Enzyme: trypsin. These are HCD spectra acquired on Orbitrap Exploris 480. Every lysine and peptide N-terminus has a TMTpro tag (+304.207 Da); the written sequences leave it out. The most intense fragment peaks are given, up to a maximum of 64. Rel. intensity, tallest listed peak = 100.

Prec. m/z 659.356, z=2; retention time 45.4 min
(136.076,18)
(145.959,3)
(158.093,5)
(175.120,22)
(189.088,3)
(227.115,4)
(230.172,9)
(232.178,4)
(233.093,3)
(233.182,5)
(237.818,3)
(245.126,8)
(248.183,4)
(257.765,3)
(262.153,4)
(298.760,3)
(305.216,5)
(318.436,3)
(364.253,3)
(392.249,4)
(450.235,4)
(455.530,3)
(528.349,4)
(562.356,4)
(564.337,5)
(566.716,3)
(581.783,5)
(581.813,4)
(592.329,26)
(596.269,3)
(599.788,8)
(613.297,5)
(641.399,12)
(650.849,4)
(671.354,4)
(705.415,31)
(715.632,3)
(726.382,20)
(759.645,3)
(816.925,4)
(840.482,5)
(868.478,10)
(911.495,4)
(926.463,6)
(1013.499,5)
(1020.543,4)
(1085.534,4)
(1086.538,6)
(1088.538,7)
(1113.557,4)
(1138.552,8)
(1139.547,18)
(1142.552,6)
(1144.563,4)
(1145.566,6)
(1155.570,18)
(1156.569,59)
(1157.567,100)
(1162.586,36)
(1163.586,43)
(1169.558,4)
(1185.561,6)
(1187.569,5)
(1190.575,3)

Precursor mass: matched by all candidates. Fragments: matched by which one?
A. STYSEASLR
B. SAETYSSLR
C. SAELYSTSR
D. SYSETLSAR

The answer is C. A count of matched b and y ions gives 3 for A, 5 for B, 10 for C and 3 for D.

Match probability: 0.99
What each peak is: 136.08 Y immonium | 158.09 y1-NH3 | 175.12 y1 | 245.13 y2-NH3 | 262.15 y2 | 305.22 cleaved tag | 364.25 a1 | 392.25 b1 | 450.24 y4 | 564.34 a3 | 592.33 b3 | 596.27 y5-NH3 | 613.30 y5 | 650.85 precursor-NH3++ | 705.42 b4 | 726.38 y6 | 840.48 a5 | 868.48 b5 | 926.46 y8